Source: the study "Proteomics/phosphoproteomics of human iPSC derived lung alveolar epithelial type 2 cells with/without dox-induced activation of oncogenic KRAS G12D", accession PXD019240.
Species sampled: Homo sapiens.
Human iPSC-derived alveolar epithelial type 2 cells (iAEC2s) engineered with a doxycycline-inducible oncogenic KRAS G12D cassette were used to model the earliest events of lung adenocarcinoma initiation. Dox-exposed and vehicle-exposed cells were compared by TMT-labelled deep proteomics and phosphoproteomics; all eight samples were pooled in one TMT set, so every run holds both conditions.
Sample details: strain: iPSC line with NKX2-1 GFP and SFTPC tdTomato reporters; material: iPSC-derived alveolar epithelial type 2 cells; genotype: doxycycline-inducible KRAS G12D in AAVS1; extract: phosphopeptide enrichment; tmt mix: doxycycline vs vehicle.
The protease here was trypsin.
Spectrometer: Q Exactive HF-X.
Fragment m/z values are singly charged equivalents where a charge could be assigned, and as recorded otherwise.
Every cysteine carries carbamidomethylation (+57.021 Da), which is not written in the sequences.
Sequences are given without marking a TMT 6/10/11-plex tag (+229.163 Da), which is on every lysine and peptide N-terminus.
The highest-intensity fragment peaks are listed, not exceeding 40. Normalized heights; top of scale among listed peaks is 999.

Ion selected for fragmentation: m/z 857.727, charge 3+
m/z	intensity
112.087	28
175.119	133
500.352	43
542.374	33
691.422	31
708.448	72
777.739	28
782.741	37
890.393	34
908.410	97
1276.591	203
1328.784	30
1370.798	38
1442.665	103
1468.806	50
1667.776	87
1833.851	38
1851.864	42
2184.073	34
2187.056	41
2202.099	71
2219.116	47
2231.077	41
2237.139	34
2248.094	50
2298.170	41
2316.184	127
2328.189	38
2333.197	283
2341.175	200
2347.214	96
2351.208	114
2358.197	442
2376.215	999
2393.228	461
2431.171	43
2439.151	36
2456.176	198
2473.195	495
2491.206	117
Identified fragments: 112.087 immonium R-NH3, 175.119 y1, 542.374 b2, 708.448 b4-H3PO4, 890.393 y8-H2O, 908.410 y8, 1276.591 y11, 1442.665 y13-H3PO4, 1667.776 y15-H3PO4
Top hit: RRPS[+79.9663]PQPS[+79.9663]PRDQQSSSSER
Reliability: 0.85
PTMs: phosphorylation on S4 and phosphorylation on S8
Chemical formula: C94[13C]4H166N35[15N]O41P2
Monoisotopic mass: 2570.1591 Da
Protein: Serine/arginine repetitive matrix protein 2 (SRRM2, Q9UQ35)
Protein's organism: Homo sapiens
Observed mass: 2570.159 Da
Order not fixed by the main ion series: R1-R2, P3-S8, P9-D11, Q12-E18